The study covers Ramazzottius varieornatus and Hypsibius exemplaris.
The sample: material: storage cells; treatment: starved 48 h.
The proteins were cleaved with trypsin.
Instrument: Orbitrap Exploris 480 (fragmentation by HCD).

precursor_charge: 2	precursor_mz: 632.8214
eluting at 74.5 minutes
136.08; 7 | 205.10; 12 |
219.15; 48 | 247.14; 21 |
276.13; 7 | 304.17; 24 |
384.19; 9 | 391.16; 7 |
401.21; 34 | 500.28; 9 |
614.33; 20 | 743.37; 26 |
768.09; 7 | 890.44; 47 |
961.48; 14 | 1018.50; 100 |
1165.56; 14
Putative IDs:
  VFGAFENVPER [confident]
PTMs: none
Chemical formula: C58H85N15O17
Monoisotopic mass: 1263.6248 Da
Error: +2.7 ppm
Bonds covered: 9 of 10
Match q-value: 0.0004
Annotation:
136.08; 7 ? | 205.10; 12 int(FG) |
219.15; 48 a2 | 247.14; 21 b2 |
276.13; 7 int(FGA) | 304.17; 24 b3 |
384.19; 9 y3-17 | 391.16; 7 int(FEN) |
401.21; 34 y3 | 500.28; 9 y4 |
614.33; 20 y5 | 743.37; 26 y6 |
768.09; 7 ? | 890.44; 47 y7 |
961.48; 14 b9 | 1018.50; 100 y9 |
1165.56; 14 y10